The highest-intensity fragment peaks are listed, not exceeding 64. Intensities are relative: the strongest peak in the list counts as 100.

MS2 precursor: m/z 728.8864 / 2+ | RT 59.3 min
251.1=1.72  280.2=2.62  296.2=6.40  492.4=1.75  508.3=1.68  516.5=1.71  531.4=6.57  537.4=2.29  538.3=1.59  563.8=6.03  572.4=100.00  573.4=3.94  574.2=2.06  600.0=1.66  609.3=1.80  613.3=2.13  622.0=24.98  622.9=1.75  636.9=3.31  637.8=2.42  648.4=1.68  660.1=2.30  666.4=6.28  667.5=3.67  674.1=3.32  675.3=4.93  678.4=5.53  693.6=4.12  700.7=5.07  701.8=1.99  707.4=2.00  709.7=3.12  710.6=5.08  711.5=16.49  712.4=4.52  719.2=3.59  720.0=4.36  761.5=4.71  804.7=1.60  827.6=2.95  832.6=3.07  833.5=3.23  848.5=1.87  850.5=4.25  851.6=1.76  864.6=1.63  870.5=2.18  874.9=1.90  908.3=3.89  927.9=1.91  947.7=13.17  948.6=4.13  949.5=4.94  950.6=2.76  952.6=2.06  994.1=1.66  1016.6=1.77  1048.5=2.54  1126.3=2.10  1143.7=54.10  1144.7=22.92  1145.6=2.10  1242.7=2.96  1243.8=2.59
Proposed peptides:
1) ITVPVN[Deamidated]ATEEQVR (fairly high)
Elemental formula: C62H105N17O23 | Matched intensity: 62% | Cleavages seen: 6 of 12 | Observed mass: 1455.758 Da | Residues the ladder does not order: I1-T2, P4-V5, T8-E9, E10-R13
Interpreted peaks:
251.1=1.72[?]  280.2=2.62[?]  296.2=6.40[b3-H2O]  492.4=1.75[?]  508.3=1.68[?]  516.5=1.71[?]  531.4=6.57[y4]  537.4=2.29[?]  538.3=1.59[?]  563.8=6.03[?]  572.4=100.00[y10++]  573.4=3.94[?]  574.2=2.06[?]  600.0=1.66[?]  609.3=1.80[?]  613.3=2.13[?]  622.0=24.98[y11++]  622.9=1.75[?]  636.9=3.31[?]  637.8=2.42[?]  648.4=1.68[?]  660.1=2.30[?]  666.4=6.28[?]  667.5=3.67[?]  674.1=3.32[?]  675.3=4.93[?]  678.4=5.53[b7-H2O]  693.6=4.12[?]  700.7=5.07[?]  701.8=1.99[?]  707.4=2.00[?]  709.7=3.12[?]  710.6=5.08[?]  711.5=16.49[?]  712.4=4.52[?]  719.2=3.59[?]  720.0=4.36[parent-H2O++]  761.5=4.71[y6]  804.7=1.60[?]  827.6=2.95[?]  832.6=3.07[y7]  833.5=3.23[?]  848.5=1.87[?]  850.5=4.25[?]  851.6=1.76[?]  864.6=1.63[?]  870.5=2.18[?]  874.9=1.90[?]  908.3=3.89[?]  927.9=1.91[?]  947.7=13.17[y8]  948.6=4.13[y8 isotope]  949.5=4.94[?]  950.6=2.76[?]  952.6=2.06[?]  994.1=1.66[?]  1016.6=1.77[?]  1048.5=2.54[?]  1126.3=2.10[?]  1143.7=54.10[y10]  1144.7=22.92[y10 isotope]  1145.6=2.10[?]  1242.7=2.96[y11]  1243.8=2.59[y11 isotope]

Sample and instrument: The protein sample was treated with trypsin for digestion. Dissociation method: CID. The fragment scans are low resolution (about ±0.5 m/z).